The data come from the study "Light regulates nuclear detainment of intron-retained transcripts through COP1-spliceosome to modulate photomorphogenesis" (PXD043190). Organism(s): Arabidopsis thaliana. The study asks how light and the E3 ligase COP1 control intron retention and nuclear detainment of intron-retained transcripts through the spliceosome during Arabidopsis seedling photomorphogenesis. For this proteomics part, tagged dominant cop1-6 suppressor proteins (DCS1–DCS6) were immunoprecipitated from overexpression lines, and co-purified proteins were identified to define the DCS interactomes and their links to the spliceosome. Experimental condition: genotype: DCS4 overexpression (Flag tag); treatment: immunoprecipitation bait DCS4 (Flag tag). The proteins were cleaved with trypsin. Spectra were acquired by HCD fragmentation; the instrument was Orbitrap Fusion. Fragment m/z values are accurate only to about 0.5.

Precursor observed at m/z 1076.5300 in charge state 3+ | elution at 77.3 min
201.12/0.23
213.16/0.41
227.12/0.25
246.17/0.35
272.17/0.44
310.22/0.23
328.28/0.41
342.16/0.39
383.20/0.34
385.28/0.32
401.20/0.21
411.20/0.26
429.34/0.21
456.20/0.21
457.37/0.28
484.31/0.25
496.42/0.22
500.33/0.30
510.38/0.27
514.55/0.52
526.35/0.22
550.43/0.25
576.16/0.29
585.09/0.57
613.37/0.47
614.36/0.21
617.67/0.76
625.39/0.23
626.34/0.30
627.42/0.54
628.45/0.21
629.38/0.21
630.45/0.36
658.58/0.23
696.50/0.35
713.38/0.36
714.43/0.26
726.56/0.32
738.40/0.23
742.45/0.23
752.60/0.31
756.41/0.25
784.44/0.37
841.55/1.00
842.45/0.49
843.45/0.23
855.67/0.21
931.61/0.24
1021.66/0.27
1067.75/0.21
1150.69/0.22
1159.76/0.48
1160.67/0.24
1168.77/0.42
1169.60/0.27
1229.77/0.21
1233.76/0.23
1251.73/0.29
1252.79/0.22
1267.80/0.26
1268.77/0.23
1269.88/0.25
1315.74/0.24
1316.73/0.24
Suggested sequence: VLEDGVLDPETTVVSIFPSPMHYAGPTEVQ
Estimated probability: 90%
PTMs: none | Error: -1.9 ppm | Precursor neutral mass: 3226.568 Da | Peptide ends: one end was not made by the enzyme | Order not fixed by the main ion series: V1-L2, P9-E10, V13-S19, P20-A24, G25-E28, V29-Q30
Peak labels: 213.16: b(2), 246.17: y(2), 342.16: b(3), 429.34: a(4), 457.37: b(4), 496.42: b(5)-H2O, 514.55: b(5), 613.37: b(6), 614.36: b(6) 13C, 630.45: y(6), 726.56: b(7), 841.55: b(8), 842.45: b(8) 13C, 1021.66: y(19)-H2O²⁺, 1067.75: b(10), 1150.69: b(11)-H2O, 1168.77: b(11), 1169.60: b(11) 13C, 1229.77: y(11), 1251.73: y(23)²⁺ or b(12)-H2O, 1269.88: b(12)